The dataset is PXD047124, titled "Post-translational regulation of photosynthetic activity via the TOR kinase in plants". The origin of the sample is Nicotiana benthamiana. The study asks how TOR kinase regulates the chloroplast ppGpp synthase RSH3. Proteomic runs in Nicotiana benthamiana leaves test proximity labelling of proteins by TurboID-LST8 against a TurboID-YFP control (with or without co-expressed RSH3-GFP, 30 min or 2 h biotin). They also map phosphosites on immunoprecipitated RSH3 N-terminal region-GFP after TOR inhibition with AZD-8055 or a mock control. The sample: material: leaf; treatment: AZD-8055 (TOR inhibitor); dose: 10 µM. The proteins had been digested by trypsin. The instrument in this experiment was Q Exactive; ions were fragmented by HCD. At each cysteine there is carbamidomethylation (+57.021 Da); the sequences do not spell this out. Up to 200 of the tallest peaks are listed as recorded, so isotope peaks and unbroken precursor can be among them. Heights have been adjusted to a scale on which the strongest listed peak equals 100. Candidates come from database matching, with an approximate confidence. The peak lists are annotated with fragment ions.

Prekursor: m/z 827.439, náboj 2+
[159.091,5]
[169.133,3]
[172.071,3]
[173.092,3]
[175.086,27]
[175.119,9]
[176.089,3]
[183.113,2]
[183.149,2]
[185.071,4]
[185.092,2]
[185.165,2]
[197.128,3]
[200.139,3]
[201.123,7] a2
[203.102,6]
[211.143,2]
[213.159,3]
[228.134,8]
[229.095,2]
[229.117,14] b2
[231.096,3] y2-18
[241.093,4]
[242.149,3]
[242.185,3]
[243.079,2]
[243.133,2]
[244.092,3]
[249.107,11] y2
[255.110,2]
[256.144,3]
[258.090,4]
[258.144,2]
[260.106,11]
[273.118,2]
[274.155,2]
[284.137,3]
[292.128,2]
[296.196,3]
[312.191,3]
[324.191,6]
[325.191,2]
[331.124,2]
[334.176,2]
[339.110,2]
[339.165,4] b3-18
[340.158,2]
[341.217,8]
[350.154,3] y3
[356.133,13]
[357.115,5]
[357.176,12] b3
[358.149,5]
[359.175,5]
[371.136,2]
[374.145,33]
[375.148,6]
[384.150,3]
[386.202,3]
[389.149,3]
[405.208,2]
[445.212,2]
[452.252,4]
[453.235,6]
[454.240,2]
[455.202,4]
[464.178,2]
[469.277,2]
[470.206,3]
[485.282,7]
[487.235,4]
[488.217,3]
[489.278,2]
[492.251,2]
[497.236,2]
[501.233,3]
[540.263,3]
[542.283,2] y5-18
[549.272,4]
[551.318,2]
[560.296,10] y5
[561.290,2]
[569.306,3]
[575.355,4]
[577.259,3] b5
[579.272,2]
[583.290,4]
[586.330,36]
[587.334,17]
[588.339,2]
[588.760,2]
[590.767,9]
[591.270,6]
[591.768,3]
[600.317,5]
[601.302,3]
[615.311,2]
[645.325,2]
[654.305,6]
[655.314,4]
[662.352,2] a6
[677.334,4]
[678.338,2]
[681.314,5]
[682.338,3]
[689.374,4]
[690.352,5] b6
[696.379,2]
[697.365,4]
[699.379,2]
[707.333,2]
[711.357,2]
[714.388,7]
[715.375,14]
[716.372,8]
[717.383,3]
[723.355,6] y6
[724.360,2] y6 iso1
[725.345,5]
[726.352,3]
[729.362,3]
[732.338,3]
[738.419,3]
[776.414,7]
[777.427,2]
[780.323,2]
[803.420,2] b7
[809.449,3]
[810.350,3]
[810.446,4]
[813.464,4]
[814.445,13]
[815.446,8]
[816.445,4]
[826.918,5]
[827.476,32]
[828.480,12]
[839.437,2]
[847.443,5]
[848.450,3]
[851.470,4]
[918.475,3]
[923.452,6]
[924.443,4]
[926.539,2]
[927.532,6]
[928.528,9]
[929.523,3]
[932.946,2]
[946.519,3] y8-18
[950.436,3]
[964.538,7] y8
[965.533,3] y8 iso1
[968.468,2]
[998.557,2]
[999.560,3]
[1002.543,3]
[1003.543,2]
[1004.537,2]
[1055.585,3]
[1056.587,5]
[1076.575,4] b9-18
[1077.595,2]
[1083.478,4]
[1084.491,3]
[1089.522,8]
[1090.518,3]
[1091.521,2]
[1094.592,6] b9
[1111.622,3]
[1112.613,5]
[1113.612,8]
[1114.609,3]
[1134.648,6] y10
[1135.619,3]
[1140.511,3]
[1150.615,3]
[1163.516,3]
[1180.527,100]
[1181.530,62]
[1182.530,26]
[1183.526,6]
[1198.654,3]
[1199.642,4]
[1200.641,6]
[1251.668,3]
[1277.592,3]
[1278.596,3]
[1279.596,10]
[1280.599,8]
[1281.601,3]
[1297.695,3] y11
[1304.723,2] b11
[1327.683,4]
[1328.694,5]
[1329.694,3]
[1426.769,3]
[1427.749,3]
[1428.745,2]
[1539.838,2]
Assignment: LDQYGILKYPLTTE
Match probability: 99%
Runners-up: -
Chemical formula: C77H120N16O24 | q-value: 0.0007 | Order taken from the database: L1-D2, P10-L11, T13-E14